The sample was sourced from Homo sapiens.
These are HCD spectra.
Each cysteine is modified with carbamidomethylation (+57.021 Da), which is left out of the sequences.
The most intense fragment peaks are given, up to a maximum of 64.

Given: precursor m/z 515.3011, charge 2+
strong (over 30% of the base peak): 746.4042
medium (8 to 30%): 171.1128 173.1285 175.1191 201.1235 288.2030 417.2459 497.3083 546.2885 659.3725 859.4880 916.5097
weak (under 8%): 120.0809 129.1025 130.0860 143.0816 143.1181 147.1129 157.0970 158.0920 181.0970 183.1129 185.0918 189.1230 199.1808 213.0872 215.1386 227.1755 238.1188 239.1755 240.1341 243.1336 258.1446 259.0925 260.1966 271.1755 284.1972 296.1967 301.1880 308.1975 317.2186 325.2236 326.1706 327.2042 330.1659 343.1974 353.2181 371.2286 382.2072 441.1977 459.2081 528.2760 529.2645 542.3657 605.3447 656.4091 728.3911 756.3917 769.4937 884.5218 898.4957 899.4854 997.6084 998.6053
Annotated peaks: a2 143.1181, y1-NH3 158.0920, b2 171.1128, internal IS-CO 173.1285, y1 175.1191, internal IS-H2O 183.1129, internal IS 201.1235, internal LE-CO 215.1386, internal GIS-H2O 240.1341, internal LE 243.1336, internal GIS 258.1446, internal EE 259.0925, y2-NH3 271.1755, b3 284.1972, y2 288.2030, internal SLE 330.1659, b4-H2O 353.2181, b4 371.2286, y3 417.2459, internal SLEE 459.2081, y4-H2O 528.2760, y4-NH3 529.2645, y4 546.2885, y5 659.3725, y6-H2O 728.3911, y6 746.4042, y7 859.4880, y8-H2O 898.4957, y8-NH3 899.4854, y8 916.5097
Rank 1: LGISLEELR
Match confidence: 0.99
Modifications: none
Monoisotopic mass: 1028.5866 Da
Precursor mass error: +1.0 ppm
Explained intensity: 75%
Backbone bonds with an ion: 8 of 8
Protein match: N-acetylgalactosamine kinase (GALK2, Q01415)
Protein positions: 304-312
Order not shown by the fragments: none